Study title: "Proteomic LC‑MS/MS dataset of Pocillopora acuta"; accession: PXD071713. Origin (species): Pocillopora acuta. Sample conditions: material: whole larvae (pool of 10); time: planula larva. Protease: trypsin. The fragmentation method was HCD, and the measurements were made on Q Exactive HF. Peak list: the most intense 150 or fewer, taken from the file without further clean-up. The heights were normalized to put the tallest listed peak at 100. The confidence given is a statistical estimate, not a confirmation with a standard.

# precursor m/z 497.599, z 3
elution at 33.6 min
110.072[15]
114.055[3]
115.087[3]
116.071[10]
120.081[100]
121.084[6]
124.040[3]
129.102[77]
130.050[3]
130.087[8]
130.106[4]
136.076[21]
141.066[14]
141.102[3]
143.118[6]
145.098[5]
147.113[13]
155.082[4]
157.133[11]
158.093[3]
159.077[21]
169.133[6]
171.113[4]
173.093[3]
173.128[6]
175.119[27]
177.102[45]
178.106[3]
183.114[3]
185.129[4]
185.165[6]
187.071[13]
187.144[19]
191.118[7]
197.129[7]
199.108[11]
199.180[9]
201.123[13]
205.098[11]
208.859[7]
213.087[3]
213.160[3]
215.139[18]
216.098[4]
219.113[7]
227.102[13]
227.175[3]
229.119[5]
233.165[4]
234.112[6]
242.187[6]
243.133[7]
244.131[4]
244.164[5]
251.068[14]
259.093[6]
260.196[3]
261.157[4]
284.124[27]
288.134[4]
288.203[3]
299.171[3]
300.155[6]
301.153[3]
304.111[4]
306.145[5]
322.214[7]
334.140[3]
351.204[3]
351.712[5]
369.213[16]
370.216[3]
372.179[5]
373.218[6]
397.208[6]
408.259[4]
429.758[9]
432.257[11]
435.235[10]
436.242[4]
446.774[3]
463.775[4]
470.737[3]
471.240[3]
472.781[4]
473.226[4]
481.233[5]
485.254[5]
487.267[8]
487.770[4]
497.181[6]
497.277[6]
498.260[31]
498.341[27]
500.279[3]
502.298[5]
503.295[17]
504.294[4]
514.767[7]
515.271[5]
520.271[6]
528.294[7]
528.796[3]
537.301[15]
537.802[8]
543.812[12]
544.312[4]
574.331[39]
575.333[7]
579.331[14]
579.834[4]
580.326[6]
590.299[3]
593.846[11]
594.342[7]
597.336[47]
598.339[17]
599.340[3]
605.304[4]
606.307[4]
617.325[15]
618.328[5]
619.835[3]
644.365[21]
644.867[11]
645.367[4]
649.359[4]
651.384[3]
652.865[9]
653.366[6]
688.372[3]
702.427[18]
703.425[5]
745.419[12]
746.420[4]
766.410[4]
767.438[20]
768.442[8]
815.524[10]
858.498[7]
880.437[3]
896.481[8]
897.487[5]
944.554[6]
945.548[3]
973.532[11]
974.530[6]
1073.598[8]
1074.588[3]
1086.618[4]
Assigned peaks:
175.119  y1 +R
502.298  y4 +EVV
617.325  y5 +D
745.419  y6 +K
373.218  y6^2
858.498  y7 +L
429.758  y7^2
973.532  y8 +D
487.267  y8^2
1086.618  y9 +I
543.812  y9^2
579.331  y10^2 +A
652.865  y11^2 +F
187.071  b2 +GE
334.140  b3 +F
158.093  y1-NH3
159.077  a2
306.145  a3
300.155  int. AID
120.081  imm. F
121.084  imm. F iso1
487.770  y8^2 iso1
544.312  y9^2 iso1
579.834  y10^2 iso1
618.328  y5 iso1
653.366  y11^2 iso1
746.420  y6 iso1
974.530  y8 iso1
ID: GEFAIDLKDEVVR
Conf.: near certain
Other possibilities: none in contention
Modifications: none
Chemical formula: C66H107N17O22
Calculated mass: 1489.7777 Da
Matched intensity: 23%
Bond coverage: 9 of 12
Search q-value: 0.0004
Neutral mass: 1489.775 Da